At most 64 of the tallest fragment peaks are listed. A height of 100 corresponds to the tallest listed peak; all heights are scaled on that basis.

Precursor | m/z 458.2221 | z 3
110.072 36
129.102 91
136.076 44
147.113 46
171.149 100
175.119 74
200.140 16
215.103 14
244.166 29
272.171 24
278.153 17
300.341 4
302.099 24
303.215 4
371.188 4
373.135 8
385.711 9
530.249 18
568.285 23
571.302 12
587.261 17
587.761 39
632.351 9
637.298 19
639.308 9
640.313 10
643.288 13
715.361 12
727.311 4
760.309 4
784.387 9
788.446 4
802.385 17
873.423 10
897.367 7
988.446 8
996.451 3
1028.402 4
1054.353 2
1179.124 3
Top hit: VVDADASKGDHMK
Estimated confidence: 98%
Modified residues: none
Share of listed intensity explained: 58%
Cleavages seen: 9 of 12
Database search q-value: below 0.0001
Organism: Mus musculus
Measured neutral mass: 1371.644 Da
Order not fixed by the main ion series: D3-A4, G9-H11
Ion assignments: y1 at 147.113 | y2 at 278.153 | y5 at 587.261 | y6 at 715.361 | y7 at 802.385 | y8 at 873.423 | y9 at 988.446 | y11++ at 587.761 | y12++ at 637.298 | y1-H2O at 129.102 | y7-H2O at 784.387 | a2 at 171.149 | int VD at 215.103 | int DAD at 302.099 | int DADA at 373.135 | immonium H at 110.072

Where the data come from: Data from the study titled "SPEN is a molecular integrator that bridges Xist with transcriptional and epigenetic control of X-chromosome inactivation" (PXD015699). Sample origin: Mus musculus. Experimental condition: material: nuclear extract; extract: GFP-trap immunoprecipitate. Digestion of the proteins employed trypsin. Fragmentation was carried out by HCD, with Q Exactive HF-X as the instrument.